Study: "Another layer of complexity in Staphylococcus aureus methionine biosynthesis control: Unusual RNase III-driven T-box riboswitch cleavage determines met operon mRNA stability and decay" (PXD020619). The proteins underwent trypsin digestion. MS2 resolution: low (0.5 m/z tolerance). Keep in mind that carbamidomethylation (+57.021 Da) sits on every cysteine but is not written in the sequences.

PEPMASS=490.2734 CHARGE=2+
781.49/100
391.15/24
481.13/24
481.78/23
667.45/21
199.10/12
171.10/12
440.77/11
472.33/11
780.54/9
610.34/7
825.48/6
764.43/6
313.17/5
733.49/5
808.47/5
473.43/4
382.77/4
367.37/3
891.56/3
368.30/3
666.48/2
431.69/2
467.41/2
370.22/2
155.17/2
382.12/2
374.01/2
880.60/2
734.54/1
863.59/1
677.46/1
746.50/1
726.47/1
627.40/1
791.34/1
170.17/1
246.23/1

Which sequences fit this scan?
VVNGNQNVK(+8) (prob. 99%)

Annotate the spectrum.
781.49 y7, 391.15 y7²⁺, 481.13 precursor-H2O²⁺, 667.45 y6, 199.10 b2, 171.10 a2, 440.77 y8²⁺, 610.34 y5, 825.48 b8, 764.43 y7-NH3, 313.17 b3, 808.47 b8-NH3, 368.30 y3, 370.22 b4, 155.17 y1

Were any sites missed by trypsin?
Zero missed sites.

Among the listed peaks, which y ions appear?
y1, y3, y5, y6, y7 and y8.